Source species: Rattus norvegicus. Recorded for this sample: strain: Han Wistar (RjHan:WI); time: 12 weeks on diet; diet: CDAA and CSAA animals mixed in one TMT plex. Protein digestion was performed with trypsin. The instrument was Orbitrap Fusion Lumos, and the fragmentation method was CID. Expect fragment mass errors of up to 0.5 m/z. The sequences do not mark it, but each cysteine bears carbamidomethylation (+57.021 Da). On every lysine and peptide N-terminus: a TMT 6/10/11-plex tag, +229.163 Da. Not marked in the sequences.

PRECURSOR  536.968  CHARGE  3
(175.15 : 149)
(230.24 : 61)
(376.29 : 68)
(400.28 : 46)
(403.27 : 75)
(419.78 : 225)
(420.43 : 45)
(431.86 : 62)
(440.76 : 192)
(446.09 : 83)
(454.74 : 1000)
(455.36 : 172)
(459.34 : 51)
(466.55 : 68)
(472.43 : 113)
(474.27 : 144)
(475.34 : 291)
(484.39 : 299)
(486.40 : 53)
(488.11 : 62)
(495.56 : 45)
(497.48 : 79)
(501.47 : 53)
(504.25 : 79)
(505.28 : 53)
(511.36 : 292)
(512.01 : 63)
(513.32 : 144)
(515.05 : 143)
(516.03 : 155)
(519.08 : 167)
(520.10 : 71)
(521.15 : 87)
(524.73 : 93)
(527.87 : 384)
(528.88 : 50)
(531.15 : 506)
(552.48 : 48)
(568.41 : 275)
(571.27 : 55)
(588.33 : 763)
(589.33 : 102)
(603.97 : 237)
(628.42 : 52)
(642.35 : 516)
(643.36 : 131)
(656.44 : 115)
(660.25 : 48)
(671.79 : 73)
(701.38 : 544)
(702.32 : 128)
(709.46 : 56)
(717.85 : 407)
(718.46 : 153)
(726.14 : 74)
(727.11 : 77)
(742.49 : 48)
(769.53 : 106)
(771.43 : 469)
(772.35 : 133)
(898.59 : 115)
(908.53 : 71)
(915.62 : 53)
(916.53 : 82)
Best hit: IGLEEHLNALDR
Conf.: high, 99%
Elemental formula: C67[13C]4H118N19[15N]O22
Matched intensity: 66%
Bond coverage: 9 of 11
From protein: Triokinase/FMN cyclase (Tkfc, Q4KLZ6)
Position in protein: 386-397
Species: Rattus norvegicus
Measured neutral mass: 1607.882 Da
Peptide ends: one end was not made by the enzyme
Stretches of unproven order: I1-G2, L10-D11
Fragment ions: {"b6++": 454.74, "y5": 588.33, "y6": 701.38, "b4": 642.35, "prec-H2O+++": 531.15, "b5": 771.43, "b11++": 717.85, "y8++": 484.39, "b7++": 511.36, "y8-H2O++": 475.34, "b8++": 568.41, "b9++": 603.97, "y7++": 419.78, "y1": 175.15, "b3": 513.32, "y4": 474.27, "b5 isotope": 772.35, "b4 isotope": 643.36, "y6 isotope": 702.32, "y5 isotope": 589.33, "y3": 403.27, "b6": 908.53, "y5-NH3": 571.27, "b2": 400.28}